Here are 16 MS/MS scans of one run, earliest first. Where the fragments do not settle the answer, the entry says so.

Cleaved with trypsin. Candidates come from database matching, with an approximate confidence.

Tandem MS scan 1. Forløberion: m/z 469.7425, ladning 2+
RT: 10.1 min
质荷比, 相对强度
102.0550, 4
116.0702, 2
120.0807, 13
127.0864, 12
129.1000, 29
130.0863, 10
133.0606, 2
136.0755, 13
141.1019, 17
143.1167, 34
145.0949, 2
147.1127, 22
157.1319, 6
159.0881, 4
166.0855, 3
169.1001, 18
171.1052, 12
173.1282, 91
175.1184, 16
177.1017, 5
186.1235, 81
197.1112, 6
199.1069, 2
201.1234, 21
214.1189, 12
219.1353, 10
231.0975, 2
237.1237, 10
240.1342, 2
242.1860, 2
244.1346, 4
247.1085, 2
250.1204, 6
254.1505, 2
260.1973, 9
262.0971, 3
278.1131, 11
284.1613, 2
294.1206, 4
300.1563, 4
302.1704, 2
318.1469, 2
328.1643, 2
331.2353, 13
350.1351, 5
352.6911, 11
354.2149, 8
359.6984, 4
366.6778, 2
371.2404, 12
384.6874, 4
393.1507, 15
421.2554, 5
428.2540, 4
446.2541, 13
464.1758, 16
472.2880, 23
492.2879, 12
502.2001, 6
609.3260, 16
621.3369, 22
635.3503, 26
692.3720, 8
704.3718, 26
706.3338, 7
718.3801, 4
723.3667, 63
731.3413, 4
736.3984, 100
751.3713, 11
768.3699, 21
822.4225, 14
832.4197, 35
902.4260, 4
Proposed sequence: TVEYDALK, 0.90; AVM(ox)EAFVR, 0.05
More than one sequence is compatible with the scan.
Formula: C42H67N9O15; Intensity explained: 21%
Matched peaks (best match): y1 = 147.1127, y2 = 260.1973, y3 = 331.2353, y5 = 609.3260, b2 = 201.1234, y1-NH3 = 130.0863, y2-H2O = 242.1860, y4-H2O = 428.2540, a2 = 173.1282, a3 = 302.1704, int(DAL) = 300.1563, int(YDA) = 350.1351, imm. E = 102.0550, imm. Y = 136.0755

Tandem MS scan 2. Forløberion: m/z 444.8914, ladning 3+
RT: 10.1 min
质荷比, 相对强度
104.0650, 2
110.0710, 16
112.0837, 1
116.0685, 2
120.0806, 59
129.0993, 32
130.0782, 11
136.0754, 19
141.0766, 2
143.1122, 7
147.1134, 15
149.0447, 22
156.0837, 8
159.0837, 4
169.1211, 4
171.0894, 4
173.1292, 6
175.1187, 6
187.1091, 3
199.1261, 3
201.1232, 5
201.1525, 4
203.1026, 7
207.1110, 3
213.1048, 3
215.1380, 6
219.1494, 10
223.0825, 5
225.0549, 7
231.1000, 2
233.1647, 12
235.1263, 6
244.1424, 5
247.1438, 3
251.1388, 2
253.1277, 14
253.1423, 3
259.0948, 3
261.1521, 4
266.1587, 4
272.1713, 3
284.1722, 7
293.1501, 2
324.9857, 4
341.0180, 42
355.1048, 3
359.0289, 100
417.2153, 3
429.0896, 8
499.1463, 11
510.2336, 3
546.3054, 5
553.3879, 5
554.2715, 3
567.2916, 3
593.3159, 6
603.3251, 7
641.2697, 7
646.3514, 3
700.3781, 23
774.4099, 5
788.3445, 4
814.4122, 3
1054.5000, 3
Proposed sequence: FLEENPGYVHK, 0.90
Formula: C62H89N15O18; Intensity explained: 29%
Matched peaks: y1 = 147.1134, y2 = 284.1722, y4 = 546.3054, y5 = 603.3251, y6 = 700.3781, y7 = 814.4122, y9-H2O = 1054.5000, a2 = 233.1647, int(PGYV) = 417.2153, int(PGYVH) = 554.2715, imm. H = 110.0710, imm. F = 120.0806, imm. Y = 136.0754

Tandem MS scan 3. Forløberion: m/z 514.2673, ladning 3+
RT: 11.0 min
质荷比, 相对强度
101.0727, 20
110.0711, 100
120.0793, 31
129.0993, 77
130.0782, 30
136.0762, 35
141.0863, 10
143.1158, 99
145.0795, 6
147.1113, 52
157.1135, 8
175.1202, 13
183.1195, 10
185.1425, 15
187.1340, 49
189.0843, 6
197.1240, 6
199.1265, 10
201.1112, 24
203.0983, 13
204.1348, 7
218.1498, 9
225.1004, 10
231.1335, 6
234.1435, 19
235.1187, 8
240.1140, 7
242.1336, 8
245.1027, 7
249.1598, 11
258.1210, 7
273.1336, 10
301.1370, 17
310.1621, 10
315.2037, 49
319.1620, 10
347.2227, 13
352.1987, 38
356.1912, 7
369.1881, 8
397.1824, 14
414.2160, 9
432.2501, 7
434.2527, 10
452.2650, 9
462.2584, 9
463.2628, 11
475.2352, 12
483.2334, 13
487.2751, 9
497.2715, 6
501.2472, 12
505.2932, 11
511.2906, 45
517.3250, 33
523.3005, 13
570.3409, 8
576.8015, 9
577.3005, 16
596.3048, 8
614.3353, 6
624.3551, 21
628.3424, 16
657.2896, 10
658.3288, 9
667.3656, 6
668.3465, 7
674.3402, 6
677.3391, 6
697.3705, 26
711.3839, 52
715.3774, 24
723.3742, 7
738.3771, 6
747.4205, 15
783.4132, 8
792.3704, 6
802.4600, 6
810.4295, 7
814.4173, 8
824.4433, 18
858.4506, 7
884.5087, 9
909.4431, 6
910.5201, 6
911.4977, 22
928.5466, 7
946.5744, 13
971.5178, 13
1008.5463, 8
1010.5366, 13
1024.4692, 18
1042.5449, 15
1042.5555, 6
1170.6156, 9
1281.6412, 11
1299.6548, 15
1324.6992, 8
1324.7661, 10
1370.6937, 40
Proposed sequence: AVAEQASHSVVDLSK, 0.85; another sequence or form, 0.15
Formula: C65H109N19O24; Intensity explained: 26%
Matched peaks: y1 = 147.1113, y2 = 234.1435, y3 = 347.2227, y4 = 462.2584, y7 = 747.4205, y9 = 971.5178, y10 = 1042.5555, y11 = 1170.6156, y12 = 1299.6548, y13 = 1370.6937, y11-H2O²⁺ = 576.8015, y11-NH3²⁺ = 577.3005, y12-H2O = 1281.6412, y13-NH3²⁺ = 677.3391, a2 = 143.1158, imm. H = 110.0711

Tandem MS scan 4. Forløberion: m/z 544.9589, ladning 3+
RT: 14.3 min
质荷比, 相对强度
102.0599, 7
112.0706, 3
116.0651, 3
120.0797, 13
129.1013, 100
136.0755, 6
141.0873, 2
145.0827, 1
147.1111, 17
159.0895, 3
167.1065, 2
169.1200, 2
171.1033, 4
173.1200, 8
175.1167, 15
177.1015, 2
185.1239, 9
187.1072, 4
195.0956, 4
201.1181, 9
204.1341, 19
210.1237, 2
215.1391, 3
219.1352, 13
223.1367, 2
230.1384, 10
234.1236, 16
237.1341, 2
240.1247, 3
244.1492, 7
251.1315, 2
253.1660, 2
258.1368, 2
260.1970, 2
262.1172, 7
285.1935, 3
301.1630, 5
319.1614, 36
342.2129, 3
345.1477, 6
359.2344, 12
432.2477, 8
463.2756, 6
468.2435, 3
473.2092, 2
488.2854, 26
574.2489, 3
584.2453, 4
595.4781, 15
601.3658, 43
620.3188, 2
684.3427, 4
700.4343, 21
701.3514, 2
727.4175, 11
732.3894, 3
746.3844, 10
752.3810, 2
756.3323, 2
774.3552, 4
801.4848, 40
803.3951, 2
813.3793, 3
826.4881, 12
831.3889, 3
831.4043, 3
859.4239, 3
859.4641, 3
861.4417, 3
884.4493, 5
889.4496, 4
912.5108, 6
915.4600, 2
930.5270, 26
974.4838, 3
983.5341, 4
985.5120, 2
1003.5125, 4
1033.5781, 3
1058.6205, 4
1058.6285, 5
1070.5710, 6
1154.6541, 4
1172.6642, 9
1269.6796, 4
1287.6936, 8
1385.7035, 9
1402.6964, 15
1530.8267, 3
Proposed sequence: unidentified

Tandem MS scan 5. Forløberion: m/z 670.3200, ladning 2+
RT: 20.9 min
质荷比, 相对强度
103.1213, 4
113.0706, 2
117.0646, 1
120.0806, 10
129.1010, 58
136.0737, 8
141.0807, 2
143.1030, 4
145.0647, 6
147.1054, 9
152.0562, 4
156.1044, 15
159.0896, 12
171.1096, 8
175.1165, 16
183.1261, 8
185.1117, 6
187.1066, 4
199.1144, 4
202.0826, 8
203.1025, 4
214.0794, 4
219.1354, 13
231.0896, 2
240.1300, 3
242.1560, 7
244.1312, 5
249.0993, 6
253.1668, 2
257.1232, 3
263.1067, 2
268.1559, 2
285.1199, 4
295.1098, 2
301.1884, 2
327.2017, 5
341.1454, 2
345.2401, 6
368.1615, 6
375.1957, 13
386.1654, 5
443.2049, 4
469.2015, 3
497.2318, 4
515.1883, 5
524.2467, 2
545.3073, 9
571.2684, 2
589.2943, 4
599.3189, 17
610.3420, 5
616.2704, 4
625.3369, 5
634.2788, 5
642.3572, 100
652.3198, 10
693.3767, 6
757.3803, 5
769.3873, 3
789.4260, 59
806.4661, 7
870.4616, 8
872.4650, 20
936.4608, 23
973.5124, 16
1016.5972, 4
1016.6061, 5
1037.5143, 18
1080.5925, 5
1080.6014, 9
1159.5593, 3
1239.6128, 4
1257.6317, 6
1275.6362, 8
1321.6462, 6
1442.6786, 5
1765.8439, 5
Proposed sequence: unassigned

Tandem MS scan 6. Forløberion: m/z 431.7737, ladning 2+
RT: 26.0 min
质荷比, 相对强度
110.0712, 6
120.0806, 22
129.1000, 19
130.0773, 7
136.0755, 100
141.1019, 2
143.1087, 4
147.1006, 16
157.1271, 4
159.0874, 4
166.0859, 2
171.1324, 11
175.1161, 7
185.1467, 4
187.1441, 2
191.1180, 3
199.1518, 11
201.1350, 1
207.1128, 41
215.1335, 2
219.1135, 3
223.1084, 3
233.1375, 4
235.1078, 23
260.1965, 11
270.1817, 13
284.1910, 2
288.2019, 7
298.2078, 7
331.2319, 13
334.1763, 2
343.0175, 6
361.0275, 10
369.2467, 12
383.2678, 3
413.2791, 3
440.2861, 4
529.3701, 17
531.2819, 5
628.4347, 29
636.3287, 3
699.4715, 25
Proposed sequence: YAVVVALK, 0.70; another sequence or form, 0.30
Matched peaks: y2 = 260.1965, y3 = 331.2319, y5 = 529.3701, y6 = 628.4347, y7 = 699.4715, b2 = 235.1078, b3 = 334.1763, y4-NH3 = 413.2791, a2 = 207.1128, int(AVV) = 270.1817, int(AVVV) = 369.2467, int(VVAL) = 383.2678, imm. Y = 136.0755

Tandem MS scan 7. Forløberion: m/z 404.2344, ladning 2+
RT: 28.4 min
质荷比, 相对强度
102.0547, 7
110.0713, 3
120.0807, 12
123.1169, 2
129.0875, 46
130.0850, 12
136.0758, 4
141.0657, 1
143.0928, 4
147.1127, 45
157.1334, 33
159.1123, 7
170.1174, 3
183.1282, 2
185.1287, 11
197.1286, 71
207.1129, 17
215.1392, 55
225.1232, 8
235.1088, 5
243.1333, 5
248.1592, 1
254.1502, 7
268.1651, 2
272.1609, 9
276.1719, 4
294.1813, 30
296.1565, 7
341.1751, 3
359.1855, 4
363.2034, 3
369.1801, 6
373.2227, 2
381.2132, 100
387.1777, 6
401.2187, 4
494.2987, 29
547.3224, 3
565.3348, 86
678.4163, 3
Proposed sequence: EIAISFK, 0.98
Formula: C38H62N8O11; Intensity explained: 73%
Matched peaks: y1 = 147.1127, y2 = 294.1813, y3 = 381.2132, y4 = 494.2987, y5 = 565.3348, y6 = 678.4163, b2 = 243.1333, y1-NH3 = 130.0850, y2-H2O = 276.1719, y3-H2O = 363.2034, y5-H2O = 547.3224, b2-H2O = 225.1232, a1 = 102.0547, a2 = 215.1392, int(IA-CO) = 157.1334, int(IA) = 185.1287, int(SF-CO) = 207.1129, int(SF) = 235.1088, int(AIS-H2O) = 254.1502, int(AIS) = 272.1609, imm. F = 120.0807

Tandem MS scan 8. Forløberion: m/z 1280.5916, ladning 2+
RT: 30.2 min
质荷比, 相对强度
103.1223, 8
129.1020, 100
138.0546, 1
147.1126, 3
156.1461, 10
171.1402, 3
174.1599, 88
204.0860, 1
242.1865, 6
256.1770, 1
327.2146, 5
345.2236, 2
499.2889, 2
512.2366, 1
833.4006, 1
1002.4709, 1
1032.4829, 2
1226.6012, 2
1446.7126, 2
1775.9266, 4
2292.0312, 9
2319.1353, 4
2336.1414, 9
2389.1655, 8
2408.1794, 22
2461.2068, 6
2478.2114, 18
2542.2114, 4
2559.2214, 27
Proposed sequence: no reliable match

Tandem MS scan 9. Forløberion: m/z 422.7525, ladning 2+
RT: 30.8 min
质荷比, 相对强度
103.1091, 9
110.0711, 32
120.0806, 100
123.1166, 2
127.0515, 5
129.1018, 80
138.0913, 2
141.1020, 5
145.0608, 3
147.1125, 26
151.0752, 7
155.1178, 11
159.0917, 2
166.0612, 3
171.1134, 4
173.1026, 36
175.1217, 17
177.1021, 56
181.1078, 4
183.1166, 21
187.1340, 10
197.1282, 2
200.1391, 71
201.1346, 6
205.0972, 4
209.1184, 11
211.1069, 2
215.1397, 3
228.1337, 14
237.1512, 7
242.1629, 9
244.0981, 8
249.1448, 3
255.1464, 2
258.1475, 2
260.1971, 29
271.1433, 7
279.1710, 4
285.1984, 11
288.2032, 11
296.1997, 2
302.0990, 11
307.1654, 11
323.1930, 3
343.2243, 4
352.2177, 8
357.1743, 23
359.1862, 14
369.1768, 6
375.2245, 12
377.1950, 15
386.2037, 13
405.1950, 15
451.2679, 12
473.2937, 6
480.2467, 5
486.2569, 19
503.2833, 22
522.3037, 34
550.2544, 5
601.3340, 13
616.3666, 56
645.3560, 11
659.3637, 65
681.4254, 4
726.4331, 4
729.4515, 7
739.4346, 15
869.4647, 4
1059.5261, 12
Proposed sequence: no confident match

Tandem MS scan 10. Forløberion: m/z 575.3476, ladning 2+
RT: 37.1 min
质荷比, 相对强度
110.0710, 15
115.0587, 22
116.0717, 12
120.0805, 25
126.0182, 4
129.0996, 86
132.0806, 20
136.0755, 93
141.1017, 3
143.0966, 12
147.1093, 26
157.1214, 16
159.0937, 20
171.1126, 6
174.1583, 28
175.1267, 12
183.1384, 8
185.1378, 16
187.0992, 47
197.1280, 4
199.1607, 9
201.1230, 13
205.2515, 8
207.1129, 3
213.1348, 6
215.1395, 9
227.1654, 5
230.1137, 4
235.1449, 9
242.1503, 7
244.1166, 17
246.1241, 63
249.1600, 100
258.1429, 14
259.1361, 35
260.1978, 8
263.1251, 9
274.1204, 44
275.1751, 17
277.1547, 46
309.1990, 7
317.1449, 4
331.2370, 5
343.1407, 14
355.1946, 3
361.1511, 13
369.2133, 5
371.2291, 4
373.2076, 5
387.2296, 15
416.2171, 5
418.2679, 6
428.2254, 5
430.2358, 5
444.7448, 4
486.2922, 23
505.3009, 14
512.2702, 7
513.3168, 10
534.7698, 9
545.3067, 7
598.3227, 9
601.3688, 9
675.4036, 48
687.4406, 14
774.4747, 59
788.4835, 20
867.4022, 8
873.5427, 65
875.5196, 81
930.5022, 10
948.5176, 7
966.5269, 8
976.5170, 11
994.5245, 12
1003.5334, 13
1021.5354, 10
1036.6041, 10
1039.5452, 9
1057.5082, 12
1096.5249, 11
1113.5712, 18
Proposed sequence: LYVSSVLIQK, 0.80; another sequence or form, 0.20
Matched peaks: y2 = 275.1751, y6 = 687.4406, y7 = 774.4747, y8 = 873.5427, y9 = 1036.6041, b2 = 277.1547, b8 = 875.5196, y2-NH3 = 258.1429, y3-NH3 = 371.2291, a2 = 249.1600, int(VSSV) = 373.2076, imm. Y = 136.0755

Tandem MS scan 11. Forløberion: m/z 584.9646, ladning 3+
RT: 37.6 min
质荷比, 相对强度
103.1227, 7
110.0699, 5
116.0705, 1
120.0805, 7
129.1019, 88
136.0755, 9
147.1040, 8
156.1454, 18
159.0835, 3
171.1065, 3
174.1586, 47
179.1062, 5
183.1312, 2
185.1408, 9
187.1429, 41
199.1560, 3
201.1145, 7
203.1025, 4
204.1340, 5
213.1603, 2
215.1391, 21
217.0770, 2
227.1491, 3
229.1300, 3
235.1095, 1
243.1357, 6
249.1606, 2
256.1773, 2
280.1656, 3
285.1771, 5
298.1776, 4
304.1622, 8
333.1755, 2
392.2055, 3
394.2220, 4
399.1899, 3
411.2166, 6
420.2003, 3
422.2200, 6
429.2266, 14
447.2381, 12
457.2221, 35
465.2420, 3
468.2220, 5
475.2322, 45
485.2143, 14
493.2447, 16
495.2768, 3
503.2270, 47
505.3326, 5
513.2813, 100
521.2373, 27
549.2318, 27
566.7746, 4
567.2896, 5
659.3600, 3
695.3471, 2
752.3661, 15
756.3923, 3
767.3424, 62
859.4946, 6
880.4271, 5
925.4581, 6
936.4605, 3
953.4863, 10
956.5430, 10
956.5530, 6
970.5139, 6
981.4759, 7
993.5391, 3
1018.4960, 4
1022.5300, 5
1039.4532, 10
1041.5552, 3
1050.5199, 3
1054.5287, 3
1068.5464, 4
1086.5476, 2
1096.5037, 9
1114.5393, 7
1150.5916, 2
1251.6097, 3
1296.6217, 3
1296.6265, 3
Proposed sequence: TLLESLDTIPNHDER, 0.70; another sequence or form, 0.30
Matched peaks: y2 = 304.1622, y6 = 767.3424, y7 = 880.4271, y8 = 981.4759, y9 = 1096.5037, y11 = 1296.6217, b2 = 215.1391, a2 = 187.1429, imm. H = 110.0699

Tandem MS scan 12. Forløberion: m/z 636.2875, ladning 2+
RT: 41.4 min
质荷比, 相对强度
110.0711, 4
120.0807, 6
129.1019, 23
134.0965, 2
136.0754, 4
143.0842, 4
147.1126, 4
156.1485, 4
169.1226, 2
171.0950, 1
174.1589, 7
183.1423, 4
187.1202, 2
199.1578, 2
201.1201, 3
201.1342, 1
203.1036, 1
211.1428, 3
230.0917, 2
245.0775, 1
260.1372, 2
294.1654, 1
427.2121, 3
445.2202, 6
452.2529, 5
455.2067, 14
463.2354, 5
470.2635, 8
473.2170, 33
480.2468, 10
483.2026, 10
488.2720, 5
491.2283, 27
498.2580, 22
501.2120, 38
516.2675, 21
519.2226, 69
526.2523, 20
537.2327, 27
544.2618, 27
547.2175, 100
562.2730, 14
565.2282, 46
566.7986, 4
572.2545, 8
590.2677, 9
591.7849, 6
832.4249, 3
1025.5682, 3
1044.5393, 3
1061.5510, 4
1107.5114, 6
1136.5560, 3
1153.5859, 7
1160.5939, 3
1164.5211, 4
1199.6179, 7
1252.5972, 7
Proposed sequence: unknown

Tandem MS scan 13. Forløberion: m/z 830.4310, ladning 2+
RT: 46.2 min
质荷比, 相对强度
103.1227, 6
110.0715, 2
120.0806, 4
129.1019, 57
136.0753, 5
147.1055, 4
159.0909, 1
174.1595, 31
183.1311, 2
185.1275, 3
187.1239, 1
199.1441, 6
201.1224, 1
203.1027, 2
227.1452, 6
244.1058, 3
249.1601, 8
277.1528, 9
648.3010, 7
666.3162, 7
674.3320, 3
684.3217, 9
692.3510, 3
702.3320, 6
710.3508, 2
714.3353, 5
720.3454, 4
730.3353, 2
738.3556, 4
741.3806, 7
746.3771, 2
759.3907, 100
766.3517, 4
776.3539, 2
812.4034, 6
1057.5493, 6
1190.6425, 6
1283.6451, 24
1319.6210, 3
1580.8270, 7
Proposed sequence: no reliable match

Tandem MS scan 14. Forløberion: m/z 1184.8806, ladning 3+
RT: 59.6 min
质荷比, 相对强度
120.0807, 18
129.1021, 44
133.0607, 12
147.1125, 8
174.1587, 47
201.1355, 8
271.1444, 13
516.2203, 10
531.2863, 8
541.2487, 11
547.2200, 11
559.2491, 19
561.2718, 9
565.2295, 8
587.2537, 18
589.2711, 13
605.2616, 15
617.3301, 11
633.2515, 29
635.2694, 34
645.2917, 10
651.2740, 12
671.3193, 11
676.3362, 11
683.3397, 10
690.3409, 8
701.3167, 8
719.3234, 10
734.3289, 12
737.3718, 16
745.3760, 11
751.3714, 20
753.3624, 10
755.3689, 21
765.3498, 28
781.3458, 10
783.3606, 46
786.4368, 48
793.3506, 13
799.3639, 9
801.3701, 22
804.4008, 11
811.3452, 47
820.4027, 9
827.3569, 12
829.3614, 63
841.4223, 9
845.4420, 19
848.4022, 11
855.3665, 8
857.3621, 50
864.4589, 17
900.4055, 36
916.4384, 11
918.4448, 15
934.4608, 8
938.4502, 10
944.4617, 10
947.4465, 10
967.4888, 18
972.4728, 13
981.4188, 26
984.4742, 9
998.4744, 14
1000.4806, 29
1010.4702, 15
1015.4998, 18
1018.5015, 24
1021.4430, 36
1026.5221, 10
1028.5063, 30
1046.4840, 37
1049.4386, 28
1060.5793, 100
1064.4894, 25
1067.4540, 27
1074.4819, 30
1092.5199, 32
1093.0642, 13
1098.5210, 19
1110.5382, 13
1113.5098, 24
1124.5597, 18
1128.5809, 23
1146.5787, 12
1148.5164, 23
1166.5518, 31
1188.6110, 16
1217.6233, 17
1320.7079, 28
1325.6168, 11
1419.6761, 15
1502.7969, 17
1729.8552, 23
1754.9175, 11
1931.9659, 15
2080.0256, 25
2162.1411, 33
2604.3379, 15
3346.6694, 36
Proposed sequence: unidentified

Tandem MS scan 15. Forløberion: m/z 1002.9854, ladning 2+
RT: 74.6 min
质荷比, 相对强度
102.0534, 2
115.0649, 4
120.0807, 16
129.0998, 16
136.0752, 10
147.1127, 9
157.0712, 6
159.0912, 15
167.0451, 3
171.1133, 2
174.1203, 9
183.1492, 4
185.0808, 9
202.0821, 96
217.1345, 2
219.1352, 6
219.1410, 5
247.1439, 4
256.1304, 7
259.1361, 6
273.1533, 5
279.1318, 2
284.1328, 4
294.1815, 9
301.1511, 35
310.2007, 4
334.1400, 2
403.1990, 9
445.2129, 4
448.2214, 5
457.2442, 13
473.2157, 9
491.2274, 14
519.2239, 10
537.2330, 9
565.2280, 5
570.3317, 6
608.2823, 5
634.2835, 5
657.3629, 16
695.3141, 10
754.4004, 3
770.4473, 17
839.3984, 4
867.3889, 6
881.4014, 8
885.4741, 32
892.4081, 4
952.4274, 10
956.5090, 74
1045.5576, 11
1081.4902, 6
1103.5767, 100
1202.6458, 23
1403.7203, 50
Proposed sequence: none found

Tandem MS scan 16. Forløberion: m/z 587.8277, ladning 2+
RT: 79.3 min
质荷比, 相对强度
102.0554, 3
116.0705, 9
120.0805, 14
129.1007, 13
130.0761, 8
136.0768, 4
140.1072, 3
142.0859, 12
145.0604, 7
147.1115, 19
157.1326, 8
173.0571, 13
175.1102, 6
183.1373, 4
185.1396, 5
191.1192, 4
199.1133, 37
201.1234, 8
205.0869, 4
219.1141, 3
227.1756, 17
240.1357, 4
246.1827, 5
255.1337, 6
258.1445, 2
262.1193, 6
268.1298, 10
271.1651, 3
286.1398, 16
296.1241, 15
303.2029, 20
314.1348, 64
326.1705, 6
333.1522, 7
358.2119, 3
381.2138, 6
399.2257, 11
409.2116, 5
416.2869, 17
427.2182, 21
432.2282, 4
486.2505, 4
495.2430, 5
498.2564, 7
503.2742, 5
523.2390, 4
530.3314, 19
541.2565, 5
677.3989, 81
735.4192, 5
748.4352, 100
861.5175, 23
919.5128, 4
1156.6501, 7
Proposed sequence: ESPLGGLGVFAK, 0.40; another sequence or form, 0.60
Matched peaks: y1 = 147.1115, y8 = 748.4352, y9 = 861.5175, b3 = 314.1348, b4 = 427.2182, b6 = 541.2565, y1-H2O = 129.1007, y2-NH3 = 201.1234, b3-H2O = 296.1241, b4-H2O = 409.2116, a1 = 102.0554, a3 = 286.1398, a4 = 399.2257, int(FA-CO) = 191.1192, int(FA) = 219.1141, imm. F = 120.0805